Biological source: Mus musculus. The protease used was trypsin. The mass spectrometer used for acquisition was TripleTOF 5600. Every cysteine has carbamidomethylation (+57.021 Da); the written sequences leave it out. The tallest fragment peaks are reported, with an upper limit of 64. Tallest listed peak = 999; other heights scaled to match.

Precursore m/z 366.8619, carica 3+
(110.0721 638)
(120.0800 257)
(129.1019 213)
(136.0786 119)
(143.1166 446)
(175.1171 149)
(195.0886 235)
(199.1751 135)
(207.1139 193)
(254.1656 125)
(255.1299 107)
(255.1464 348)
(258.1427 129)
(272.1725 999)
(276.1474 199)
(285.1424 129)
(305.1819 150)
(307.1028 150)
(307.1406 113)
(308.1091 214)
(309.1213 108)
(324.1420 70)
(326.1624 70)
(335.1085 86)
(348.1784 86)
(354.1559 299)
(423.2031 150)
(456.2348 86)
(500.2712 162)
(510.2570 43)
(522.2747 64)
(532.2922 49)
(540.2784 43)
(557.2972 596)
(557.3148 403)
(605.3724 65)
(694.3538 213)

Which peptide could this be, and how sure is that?
AVSFHGVEPR
Probability correct: 0.98

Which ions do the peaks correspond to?
110.07 (imm(H)), 120.08 (imm(F)), 143.12 (a_2+), 175.12 (y_1+), 255.15 (y_2-NH3+), 258.14 (b_3+), 272.17 (y_2+), 500.27 (y_4+), 540.28 (y_5-NH3+), 557.30 (y_5+), 694.35 (y_6+)

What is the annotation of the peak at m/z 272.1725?
m/z 272.1725, ion y_2+, the last 2 residues (PR), charge 1+.

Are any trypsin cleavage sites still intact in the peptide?
No, none.

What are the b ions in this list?
b3.

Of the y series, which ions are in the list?
y1, y2, y4, y5 and y6.